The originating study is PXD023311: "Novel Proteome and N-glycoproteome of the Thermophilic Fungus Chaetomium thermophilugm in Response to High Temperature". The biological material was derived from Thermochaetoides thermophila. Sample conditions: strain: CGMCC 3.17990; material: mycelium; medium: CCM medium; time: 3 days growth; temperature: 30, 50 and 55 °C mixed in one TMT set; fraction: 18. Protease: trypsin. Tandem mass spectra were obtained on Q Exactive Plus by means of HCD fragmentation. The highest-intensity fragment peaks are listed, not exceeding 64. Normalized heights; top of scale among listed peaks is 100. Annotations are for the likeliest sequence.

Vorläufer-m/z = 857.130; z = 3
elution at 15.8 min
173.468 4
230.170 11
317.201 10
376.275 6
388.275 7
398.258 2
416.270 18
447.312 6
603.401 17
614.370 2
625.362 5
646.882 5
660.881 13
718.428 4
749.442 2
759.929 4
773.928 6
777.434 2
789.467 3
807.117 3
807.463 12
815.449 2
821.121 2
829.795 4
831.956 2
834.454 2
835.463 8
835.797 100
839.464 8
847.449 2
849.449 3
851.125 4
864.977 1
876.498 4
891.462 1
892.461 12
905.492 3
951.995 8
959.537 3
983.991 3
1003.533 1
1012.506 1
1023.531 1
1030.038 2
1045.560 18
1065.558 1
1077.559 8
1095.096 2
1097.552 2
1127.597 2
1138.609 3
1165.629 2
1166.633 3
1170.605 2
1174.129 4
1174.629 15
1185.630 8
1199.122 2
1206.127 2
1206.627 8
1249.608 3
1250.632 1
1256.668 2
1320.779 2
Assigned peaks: 230.170: tag ion, 317.201: b1+, 376.275: y1+, 388.275: a2+, 398.258: b2-H2O+, 416.270: b2+, 447.312: y2+, 603.401: y4+, 614.370: b4+, 625.362: b7++, 660.881: b8++, 718.428: y5+, 749.442: a5+, 773.928: b10++, 777.434: b5+, 789.467: y6+, 807.463: y12-CH4SO++, 834.454: internal PTYDK(+229.16), 835.797: precursor-CH4SO+++, 839.464: y12++, 847.449: b11++, 851.125: precursor-H2O+++, 876.498: y7+, 892.461: b6+, 905.492: internal PTYDK(+229.16)A, 959.537: y8-CH4SO+, 983.991: b14++, 1012.506: b15++, 1023.531: y8+, 1045.560: y16-CH4SO++, 1077.559: y16++, 1097.552: b17++, 1185.630: y10-CH4SO+, 1256.668: y11-CH4SO+
Top candidate: (+229.16)-SVPTYDK(+229.16)APEM(+15.99)SADGVAK(+229.16)
Confidence: firm, 99%
Mods: a TMT 6/10/11-plex tag on the N-terminus, a TMT 6/10/11-plex tag on K7, oxidation on M11 and a TMT 6/10/11-plex tag on K18
Theoretical neutral mass: 2568.3714 Da
Matched intensity: 75%
Backbone bonds with an ion: 15 of 17
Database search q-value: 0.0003
Protein: 2,3-bisphosphoglycerate-independent phosphoglycerate mutase (CTHT_0016420, G0S293)
Location: 368-385
Organism: Chaetomium thermophilum